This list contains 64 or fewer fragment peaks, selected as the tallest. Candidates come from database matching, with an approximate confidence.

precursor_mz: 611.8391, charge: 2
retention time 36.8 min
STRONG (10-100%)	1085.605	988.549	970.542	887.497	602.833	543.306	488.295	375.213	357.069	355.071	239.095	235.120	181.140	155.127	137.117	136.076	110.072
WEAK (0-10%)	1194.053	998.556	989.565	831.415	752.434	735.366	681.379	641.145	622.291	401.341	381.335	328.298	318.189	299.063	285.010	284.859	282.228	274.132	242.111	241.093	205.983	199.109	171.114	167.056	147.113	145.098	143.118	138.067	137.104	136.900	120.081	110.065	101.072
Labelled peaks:
- 155.13: y1 +K(+8.01)
- 318.19: y2 +Y
- 375.21: y3 +G
- 488.30: y4 +L
- 887.50: y8
- 988.55: y9 +T
- 1085.61: y10 +P
- 543.31: y10^2
- 235.12: b2 +HP
- 622.29: b6
- 735.37: b7 +I
- 137.12: y1-H2O
- 970.54: y9-H2O
- 602.83: precursor-H2O^2
- 143.12: LG-CO internal
- 171.11: LG internal
- 199.11: PT internal
- 101.07: immonium Q
- 110.07: immonium H
- 136.08: immonium Y
Potential peptides: {"HPTTGQILGYK(+8.01)": 0.99}
Molecular formula: C49[13C]6H87N13[15N]2O16 | Calculated monoisotopic mass: 1221.6597 Da | Error: +3.2 ppm | Explained intensity: 65% | Backbone bonds with an ion: 8 of 10 | Order taken from the database: T4-Q6

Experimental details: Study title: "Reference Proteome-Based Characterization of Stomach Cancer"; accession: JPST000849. Derived from Homo sapiens. Sample details: strain: SNU-16; material: cells; health: stomach cancer; fraction: fraction 6. Cleavage enzyme: trypsin. Instrument = Q Exactive; fragmentation = HCD.